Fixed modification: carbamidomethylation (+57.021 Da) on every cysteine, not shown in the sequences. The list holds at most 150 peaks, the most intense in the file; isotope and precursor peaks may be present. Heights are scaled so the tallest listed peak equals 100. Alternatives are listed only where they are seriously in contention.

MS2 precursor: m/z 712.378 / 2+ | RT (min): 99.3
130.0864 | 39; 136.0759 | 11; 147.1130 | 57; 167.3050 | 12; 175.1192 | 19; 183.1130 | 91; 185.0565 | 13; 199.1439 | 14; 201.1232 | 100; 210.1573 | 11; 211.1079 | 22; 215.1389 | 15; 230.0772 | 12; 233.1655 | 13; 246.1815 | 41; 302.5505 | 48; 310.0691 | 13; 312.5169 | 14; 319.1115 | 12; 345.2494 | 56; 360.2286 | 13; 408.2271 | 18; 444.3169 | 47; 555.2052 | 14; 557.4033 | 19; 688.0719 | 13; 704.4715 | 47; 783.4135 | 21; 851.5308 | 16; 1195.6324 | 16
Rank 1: EVDNDFFLVVVK (confidence 99%)
Mods: none; Theoretical neutral mass: 1422.7395 Da; Explained intensity: 63%; Precursor neutral mass: 1422.741 Da; Order not fixed by the main ion series: E1-V2, D3-D5
Marked peaks:
ion	m/z
y1-NH3	130.0864
y1	147.1130
internal VV	199.1439
a2	201.1232
b2-H2O	211.1079
internal DN	230.0772
y2	246.1815
y3	345.2494
internal FLV	360.2286
internal FFL	408.2271
y4	444.3169
b5-H2O	555.2052
y5	557.4033
y6	704.4715
y7	851.5308
y10	1195.6324

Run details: Sample organism: Cajanus cajan. Recorded for this sample: material: leaf. Digestion: trypsin. Instrument | Q Exactive HF.